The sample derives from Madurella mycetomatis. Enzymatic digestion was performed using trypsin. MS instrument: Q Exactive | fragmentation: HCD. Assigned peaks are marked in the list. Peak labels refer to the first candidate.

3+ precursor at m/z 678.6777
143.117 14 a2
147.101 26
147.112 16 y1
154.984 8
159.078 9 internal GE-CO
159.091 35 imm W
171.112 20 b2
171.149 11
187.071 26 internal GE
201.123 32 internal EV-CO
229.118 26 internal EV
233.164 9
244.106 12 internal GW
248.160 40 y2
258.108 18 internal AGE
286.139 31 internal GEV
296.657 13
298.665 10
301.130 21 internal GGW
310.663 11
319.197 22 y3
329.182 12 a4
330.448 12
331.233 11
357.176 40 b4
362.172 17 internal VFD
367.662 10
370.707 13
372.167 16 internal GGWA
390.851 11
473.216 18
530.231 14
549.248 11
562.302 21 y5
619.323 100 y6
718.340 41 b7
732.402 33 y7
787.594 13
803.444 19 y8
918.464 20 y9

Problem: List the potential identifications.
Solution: VAGEVFDVADLDAIGGWATK
Confidence: 0.99